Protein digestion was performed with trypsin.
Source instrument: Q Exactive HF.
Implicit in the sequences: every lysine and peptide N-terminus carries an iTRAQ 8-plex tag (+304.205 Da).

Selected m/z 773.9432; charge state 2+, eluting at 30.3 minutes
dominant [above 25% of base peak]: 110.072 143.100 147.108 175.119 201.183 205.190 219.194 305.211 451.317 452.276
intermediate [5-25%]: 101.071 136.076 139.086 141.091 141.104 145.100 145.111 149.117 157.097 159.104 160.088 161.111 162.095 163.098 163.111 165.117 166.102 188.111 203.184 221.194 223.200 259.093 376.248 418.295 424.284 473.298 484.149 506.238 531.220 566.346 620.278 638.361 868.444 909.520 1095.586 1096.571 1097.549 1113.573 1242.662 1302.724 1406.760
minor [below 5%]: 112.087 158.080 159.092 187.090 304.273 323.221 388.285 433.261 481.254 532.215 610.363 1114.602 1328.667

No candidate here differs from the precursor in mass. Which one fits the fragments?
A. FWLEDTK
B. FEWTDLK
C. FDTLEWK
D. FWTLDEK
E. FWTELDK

E = FWTELDK.

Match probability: 90%
Fragment assignments: 159.092 imm. W; 305.211 tag ion; 424.284 a1; 451.317 y1; 452.276 b1; 566.346 y2; 610.363 a2; 638.361 b2; 868.444 b4; 909.520 y5; 1095.586 y6; 1096.571 b6